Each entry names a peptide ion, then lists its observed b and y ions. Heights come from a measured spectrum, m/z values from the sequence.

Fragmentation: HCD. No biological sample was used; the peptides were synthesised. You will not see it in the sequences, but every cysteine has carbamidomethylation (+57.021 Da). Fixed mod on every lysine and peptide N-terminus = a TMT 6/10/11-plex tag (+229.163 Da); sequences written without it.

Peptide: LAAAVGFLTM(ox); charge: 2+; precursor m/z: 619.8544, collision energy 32
1073.656 / 120 [b9+]
972.608 / 450 [b8+]
859.524 / 1000 [b7+]
712.456 / 880 [b6+]
655.434 / 400 [b5+]
556.366 / 370 [b4+]
527.253 / 10 [y4+]
485.328 / 120 [b3+]
414.291 / 60 [b2+]
380.185 / 80 [y3+]
343.254 / 40 [b1+]
267.101 / 760 [y2+]
166.053 / 380 [y1+]

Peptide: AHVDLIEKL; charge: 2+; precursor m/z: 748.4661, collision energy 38
1195.725 / 260 [y8+]
1058.666 / 340 [y7+]
1007.572 / 250 [b7+]
959.597 / 620 [y6+]
878.530 / 280 [b6+]
844.570 / 580 [y5+]
765.446 / 400 [b5+]
731.486 / 360 [y4+]
682.919 / 280 [b8++]
652.362 / 1000 [b4+]
618.402 / 430 [y3+]
598.366 / 170 [y8++]
537.335 / 370 [b3+]
489.360 / 480 [y2+]
438.266 / 850 [b2+]
326.684 / 30 [b4++]
301.207 / 730 [b1+]

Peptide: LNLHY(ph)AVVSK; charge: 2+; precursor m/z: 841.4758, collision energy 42
1219.644 / 60 [b8+]
1120.575 / 130 [b7+]
1112.570 / 100 [y7+]
1021.507 / 190 [b6+]
975.511 / 150 [y6+]
950.470 / 210 [b5+]
732.482 / 350 [y5+]
707.440 / 520 [b4+]
661.445 / 200 [y4+]
570.381 / 560 [b3+]
562.376 / 350 [y3+]
556.789 / 50 [y7++]
511.257 / 110 [b6++]
475.739 / 110 [b5++]
463.308 / 750 [y2+]
457.297 / 1000 [b2+]
376.276 / 780 [y1+]
343.254 / 660 [b1+]

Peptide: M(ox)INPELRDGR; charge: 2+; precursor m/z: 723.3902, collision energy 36
1271.661 / 30 [b9+]
1214.640 / 90 [b8+]
1099.613 / 30 [b7+]
1069.575 / 90 [y9+]
956.491 / 40 [y8+]
842.448 / 100 [y7+]
830.428 / 50 [b5+]
636.334 / 40 [b9++]
616.353 / 110 [y5+]
607.824 / 60 [b8++]
604.333 / 230 [b3+]
550.310 / 10 [b7++]
535.291 / 20 [y9++]
503.268 / 10 [y4+]
490.290 / 40 [b2+]
377.206 / 90 [b1+]
347.167 / 350 [y3+]
232.140 / 1000 [y2+]
175.119 / 170 [y1+]

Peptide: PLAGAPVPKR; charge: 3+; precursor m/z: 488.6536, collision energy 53
1137.731 / 30 [y9+]
1024.646 / 60 [y8+]
953.609 / 50 [y7+]
896.588 / 20 [y6+]
825.551 / 80 [y5+]
736.456 / 20 [b6+]
639.403 / 380 [b5+]
629.430 / 110 [y3+]
568.366 / 1000 [b4+]
511.344 / 420 [b3+]
477.308 / 20 [y7++]
440.307 / 480 [b2+]
413.279 / 60 [y5++]
327.223 / 70 [b1+]
315.218 / 60 [y3++]
175.119 / 630 [y1+]